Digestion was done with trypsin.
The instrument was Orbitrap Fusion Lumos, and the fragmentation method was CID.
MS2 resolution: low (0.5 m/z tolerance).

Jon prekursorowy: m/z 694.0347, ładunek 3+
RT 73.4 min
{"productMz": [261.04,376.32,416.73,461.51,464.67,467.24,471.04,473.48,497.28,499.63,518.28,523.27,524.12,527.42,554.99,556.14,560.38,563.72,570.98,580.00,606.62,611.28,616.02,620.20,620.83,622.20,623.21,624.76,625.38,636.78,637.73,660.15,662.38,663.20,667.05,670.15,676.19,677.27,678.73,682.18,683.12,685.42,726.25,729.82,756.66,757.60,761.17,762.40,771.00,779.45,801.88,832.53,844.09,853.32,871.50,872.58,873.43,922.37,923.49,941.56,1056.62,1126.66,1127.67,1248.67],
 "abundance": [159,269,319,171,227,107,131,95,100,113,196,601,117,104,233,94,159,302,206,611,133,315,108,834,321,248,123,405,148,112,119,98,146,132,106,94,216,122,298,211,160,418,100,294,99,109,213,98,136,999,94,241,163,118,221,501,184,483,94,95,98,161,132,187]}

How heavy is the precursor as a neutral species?
Take the m/z, subtract 1.00728, multiply what remains by 3, and you get 2079.082 Da.

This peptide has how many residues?
A total of 16 residues.

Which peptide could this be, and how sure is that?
{"LEHENPSDPQTPLVFK(+229.16)": "99%"}

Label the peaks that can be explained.
779.45 is b14^2; 580.00 is y8^2; 523.27 is y2; 922.37 is b8; 624.76 is b11^2; 416.73 is y5^2; 729.82 is b13^2 or y11^2; 376.32 is y1; 622.20 is y3; 832.53 is y5; 1248.67 is b11; 844.09 is b15-H2O^2; 637.73 is y9^2; 853.32 is b15^2; 524.12 is y2 isotope; 467.24 is y6^2; 923.49 is b8 isotope

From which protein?
Presequence protease, mitochondrial (PITRM1, Q5JRX3), residues 184 to 199.

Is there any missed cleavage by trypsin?
Missed sites: 0.

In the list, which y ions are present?
y1, y2, y3, y5, y6, y8 and y9.

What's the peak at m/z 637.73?
The peak at m/z 637.73 belongs to y9^2, i.e. the last 9 residues (DPQTPLVFK), charge 2+.